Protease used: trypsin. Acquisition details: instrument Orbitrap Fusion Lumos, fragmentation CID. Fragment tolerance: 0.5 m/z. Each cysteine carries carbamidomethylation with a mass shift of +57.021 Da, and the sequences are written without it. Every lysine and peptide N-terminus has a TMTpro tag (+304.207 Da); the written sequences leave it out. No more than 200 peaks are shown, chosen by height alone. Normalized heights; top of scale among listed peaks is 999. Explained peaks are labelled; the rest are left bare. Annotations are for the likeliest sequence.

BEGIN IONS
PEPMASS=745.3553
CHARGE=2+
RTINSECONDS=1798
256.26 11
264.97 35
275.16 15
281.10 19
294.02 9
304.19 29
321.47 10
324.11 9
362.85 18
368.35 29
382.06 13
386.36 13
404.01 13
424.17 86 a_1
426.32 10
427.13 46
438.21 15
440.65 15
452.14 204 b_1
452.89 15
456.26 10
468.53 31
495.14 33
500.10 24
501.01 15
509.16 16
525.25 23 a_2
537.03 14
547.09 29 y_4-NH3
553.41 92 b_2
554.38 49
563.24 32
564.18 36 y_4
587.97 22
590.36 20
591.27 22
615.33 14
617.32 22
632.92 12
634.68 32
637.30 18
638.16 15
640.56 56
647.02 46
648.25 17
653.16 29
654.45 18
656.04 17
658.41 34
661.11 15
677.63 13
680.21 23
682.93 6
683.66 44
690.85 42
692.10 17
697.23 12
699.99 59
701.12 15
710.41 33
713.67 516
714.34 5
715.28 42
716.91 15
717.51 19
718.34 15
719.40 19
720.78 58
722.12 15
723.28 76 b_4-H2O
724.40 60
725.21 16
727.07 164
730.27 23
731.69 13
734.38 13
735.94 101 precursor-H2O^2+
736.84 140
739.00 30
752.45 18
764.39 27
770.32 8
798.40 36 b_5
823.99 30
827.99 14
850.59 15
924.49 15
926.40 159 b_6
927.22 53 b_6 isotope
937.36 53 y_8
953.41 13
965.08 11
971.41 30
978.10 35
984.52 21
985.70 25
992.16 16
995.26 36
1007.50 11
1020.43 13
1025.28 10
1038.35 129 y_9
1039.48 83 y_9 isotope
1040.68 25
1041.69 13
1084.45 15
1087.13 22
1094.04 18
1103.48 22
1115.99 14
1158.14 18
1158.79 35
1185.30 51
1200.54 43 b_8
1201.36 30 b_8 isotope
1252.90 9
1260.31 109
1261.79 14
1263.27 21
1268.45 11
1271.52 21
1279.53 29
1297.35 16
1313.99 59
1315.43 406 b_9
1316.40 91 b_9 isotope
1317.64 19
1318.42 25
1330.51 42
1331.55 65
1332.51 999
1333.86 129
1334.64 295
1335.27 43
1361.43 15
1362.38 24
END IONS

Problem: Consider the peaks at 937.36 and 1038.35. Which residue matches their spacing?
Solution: The gap comes to 100.99. The residue that fits is threonine (T), residue mass 101.05.

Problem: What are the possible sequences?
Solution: FTSTGQCNDR
How sure: confident, 98%

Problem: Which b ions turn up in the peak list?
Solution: b1, b2, b5, b6, b8 and b9.

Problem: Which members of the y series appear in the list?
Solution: y4, y8 and y9.

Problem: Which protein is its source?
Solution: Fibrillin-1 (FBN1, P35555), residues 1841 to 1850.

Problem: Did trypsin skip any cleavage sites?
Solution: Missed sites: 0.